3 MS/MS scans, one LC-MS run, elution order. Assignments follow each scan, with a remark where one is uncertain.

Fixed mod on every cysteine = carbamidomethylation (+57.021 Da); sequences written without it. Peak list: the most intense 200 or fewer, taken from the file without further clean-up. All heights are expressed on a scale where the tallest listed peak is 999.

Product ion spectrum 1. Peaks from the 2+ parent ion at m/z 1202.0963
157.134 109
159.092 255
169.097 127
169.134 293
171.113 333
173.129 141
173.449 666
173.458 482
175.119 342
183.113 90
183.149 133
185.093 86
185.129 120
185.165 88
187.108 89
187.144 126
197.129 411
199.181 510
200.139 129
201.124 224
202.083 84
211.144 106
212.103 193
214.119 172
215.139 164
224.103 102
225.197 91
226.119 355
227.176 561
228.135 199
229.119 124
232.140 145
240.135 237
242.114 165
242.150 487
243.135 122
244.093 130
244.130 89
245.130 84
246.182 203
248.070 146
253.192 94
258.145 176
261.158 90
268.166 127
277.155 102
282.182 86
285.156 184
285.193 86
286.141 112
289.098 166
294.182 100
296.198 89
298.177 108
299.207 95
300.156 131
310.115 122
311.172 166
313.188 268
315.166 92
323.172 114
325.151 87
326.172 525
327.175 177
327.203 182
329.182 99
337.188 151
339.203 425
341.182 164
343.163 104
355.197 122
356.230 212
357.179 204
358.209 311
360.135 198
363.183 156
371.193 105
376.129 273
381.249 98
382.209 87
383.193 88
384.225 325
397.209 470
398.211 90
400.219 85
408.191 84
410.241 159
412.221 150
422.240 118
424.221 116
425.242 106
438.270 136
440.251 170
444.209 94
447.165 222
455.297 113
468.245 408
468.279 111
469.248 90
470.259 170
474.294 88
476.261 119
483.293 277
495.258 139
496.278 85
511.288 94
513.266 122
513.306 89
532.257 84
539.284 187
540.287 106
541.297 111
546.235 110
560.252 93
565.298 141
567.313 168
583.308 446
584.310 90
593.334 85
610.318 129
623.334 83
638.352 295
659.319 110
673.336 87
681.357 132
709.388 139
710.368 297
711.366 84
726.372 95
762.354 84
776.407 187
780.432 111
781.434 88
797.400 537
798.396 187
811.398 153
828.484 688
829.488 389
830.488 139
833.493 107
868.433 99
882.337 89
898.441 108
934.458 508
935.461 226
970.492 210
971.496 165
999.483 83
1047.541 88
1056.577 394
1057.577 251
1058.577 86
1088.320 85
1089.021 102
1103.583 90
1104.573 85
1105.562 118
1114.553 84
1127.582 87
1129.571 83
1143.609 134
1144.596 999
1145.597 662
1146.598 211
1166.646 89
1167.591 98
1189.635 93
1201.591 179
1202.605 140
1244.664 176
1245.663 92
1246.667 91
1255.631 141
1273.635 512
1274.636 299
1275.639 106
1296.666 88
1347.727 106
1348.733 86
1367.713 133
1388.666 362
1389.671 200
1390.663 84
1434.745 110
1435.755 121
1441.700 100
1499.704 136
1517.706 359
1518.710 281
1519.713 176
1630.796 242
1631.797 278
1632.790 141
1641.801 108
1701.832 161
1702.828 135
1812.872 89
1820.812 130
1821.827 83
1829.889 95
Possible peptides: {"LIVSCQALEDEPLHSSFIMGR selected as M+1": "98%"}
Elemental formula: C104H168N28O33S2
Bond coverage: 17 of 20
From protein: Putative N-acetylmannosamine-6-phosphate 2-epimerase (nanE, Q8RDN5)
Fragment annotation: 1144.596 = y10, 1145.597 = y10 13C, 227.176 = b2, 797.400 = y7, 1273.635 = y11, 199.181 = a2, 934.458 = y8, 1388.666 = y12, 1517.706 = y13, 175.119 = y1, 1274.636 = y11 13C, 710.368 = y6, 1518.710 = y13 13C, 1631.797 = y14 13C, 376.129 = internal-SCQ, 313.188 = internal-QAL, 1630.796 = y14, 935.461 = y8 13C, 447.165 = internal-SCQA, 1146.598 = y10 13C2, 1389.671 = y12 13C, 360.135 = internal-CQA, 798.396 = y7 13C, 1201.591 = parent²⁺, 1519.713 = y13 13C2, 1701.832 = y15, 363.183 = y3, 232.140 = y2, 1255.631 = y11-H2O, 1632.790 = y14 13C2, 1499.704 = y13-H2O, 1702.828 = y15 13C, 476.261 = y4, 1275.639 = y11 13C2, 1829.889 = y16, 1812.872 = y16-NH3, 1047.541 = y9, 1390.663 = y12 13C2, 711.366 = y6 13C, 623.334 = y5

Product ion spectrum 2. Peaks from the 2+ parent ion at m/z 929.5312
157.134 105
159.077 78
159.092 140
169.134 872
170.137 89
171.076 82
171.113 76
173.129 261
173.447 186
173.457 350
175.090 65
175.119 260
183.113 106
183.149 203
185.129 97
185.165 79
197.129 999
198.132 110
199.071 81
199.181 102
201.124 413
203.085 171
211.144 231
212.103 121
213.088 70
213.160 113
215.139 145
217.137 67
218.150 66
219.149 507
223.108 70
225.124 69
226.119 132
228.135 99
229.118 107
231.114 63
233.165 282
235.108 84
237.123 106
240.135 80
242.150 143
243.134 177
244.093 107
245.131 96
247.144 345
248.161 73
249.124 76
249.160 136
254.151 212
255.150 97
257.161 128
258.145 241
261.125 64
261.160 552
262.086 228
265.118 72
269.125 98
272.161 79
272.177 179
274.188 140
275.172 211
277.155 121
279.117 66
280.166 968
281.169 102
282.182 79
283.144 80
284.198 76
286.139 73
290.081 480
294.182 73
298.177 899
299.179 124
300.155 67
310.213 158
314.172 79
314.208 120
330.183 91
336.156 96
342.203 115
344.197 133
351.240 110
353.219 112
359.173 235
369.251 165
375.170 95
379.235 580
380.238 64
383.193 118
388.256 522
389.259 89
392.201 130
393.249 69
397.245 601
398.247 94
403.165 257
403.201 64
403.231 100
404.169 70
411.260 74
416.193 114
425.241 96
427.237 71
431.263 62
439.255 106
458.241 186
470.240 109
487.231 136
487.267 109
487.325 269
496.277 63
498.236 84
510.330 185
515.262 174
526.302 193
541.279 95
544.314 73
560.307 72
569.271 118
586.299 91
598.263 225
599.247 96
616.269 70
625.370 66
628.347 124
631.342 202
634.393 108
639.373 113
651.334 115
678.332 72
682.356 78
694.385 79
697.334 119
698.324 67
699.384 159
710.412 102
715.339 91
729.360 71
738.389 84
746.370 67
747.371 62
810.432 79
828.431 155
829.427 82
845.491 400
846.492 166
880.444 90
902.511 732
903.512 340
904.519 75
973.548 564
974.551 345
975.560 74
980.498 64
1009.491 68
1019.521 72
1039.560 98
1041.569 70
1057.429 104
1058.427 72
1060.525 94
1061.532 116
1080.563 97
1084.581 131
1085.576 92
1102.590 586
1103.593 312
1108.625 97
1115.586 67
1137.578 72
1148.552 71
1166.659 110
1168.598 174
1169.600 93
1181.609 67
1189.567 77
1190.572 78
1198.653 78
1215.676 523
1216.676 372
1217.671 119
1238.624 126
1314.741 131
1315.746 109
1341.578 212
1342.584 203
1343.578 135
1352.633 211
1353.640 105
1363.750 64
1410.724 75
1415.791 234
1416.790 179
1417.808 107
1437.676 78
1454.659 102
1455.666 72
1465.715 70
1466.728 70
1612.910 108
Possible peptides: unidentified

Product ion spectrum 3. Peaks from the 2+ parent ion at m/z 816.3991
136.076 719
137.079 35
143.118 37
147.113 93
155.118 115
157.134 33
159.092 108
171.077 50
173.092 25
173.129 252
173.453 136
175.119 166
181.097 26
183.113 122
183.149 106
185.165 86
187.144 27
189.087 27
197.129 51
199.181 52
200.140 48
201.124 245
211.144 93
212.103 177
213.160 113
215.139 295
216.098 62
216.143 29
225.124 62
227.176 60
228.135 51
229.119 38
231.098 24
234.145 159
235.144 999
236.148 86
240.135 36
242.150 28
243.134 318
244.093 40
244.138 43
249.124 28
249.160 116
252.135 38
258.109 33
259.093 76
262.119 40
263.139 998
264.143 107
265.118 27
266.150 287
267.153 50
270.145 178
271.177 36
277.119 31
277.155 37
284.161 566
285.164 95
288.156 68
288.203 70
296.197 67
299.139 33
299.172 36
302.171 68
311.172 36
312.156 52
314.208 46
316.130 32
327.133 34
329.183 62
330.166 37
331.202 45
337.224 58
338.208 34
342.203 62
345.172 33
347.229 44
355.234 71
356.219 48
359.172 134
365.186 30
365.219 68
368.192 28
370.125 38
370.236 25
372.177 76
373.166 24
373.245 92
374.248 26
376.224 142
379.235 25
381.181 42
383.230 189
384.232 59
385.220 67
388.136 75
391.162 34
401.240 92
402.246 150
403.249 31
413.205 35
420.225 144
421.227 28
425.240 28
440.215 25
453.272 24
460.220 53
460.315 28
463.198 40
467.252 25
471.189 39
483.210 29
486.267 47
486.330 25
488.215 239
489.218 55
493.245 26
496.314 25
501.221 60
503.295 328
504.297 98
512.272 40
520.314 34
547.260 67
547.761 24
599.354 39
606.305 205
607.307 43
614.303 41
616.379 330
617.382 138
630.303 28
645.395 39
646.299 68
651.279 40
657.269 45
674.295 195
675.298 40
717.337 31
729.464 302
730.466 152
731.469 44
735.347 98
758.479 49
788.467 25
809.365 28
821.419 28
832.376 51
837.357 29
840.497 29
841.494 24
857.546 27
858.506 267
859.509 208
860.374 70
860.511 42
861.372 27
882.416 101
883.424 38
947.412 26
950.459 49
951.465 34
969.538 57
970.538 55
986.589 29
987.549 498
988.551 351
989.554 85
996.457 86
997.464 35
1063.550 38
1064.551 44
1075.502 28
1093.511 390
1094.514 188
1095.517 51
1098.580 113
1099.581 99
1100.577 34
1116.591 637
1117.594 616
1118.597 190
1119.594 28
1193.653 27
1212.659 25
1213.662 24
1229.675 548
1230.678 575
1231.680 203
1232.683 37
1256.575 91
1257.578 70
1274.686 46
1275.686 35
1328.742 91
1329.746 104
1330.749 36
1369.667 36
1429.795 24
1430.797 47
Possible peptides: {"YVIYPNFEWWSK": "99%"}
Elemental formula: C83H106N16O19
Mass error: +1.0 ppm
Bond coverage: 10 of 11
From protein: UDP-N-acetylglucosamine 4,6-dehydratase (pseB, D5RFG3)
Fragment annotation: 235.144 = a2, 263.139 = b2, 136.076 = Imm-Y, 1093.511 = y8, 488.215 = internal-PNFE, 606.305 = y4, 674.295 = internal-PNFEW, 1094.514 = y8 13C, 234.145 = y2, 420.225 = y3, 376.224 = b3, 359.172 = internal-PNF, 159.092 = Imm-W, 264.143 = b2 13C, 882.416 = y6, 735.347 = y5, 147.113 = y1, 1256.575 = y9, 996.457 = y7, 236.148 = a2 13C, 860.374 = internal-PNFEWW, 1257.578 = y9 13C, 547.260 = y8²⁺, 489.218 = internal-PNFE 13C, 1095.517 = y8 13C2, 607.307 = y4 13C, 463.198 = internal-FEW, 675.298 = internal-PNFEW 13C, 883.424 = y6 13C, 1369.667 = y10, 137.079 = Imm-Y 13C, 997.464 = y7 13C, 391.162 = internal-NFE, 717.337 = y5-H2O, 421.227 = y3 13C, 1075.502 = y8-H2O, 861.372 = internal-PNFEWW 13C, 547.761 = y8²⁺ 13C

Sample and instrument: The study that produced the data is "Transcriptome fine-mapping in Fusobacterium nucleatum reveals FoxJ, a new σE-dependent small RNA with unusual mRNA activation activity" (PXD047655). Organism(s): Fusobacterium nucleatum subsp. nucleatum ATCC 23726. Sample details: strain: ATCC 23726; material: cells; genome: NZ_CP028109.1. enzyme=trypsin. Instrument: Orbitrap Fusion; fragmentation: HCD.